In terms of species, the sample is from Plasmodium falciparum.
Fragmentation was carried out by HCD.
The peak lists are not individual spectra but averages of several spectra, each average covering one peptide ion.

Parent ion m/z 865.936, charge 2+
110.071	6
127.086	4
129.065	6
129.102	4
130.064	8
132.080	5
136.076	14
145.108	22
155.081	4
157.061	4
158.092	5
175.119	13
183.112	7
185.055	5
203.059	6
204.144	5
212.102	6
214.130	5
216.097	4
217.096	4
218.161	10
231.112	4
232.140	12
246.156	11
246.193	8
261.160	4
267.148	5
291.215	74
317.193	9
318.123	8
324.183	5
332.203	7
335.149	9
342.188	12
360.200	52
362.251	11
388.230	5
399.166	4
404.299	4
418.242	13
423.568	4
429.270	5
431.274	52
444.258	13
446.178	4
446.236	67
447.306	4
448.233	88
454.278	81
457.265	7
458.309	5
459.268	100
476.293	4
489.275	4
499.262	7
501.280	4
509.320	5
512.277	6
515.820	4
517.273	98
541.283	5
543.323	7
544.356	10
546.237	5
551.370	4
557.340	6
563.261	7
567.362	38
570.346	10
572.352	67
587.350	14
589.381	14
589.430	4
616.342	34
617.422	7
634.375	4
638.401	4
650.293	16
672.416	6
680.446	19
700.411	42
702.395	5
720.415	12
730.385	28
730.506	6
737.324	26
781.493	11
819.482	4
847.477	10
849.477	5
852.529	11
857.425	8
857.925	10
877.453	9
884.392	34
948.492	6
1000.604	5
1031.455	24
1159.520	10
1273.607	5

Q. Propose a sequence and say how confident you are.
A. [+144.1021]-SQVLQFFSSDIC[+57.0215]R
Conf.: 0.99

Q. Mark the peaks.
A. whole tag at 145.11, y1-NH3 at 158.09, y1 at 175.12, a1 at 204.14, b1 at 232.14, y2-NH3 at 318.12, a2 at 332.20, y2 at 335.15, b2-H2O at 342.19, b2 at 360.20, a3 at 431.27, y3 at 448.23, b3 at 459.27, a4 at 544.36, y4-NH3 at 546.24, y4 at 563.26, b4 at 572.35, y5 at 650.29, a5 at 672.42, b5 at 700.41, y6 at 737.32, a6 at 819.48, b6 at 847.48, p-NH3^2 at 857.43, p-NH3^2 M+1 at 857.93, y7 at 884.39, y8 at 1031.46, y9 at 1159.52

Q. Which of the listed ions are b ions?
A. b1, b2, b3, b4, b5 and b6.

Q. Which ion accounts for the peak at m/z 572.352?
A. m/z 572.352 represents b4, namely the first 4 residues (SQVL), charge 1+.

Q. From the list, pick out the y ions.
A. y1, y2, y3, y4, y5, y6, y7, y8 and y9.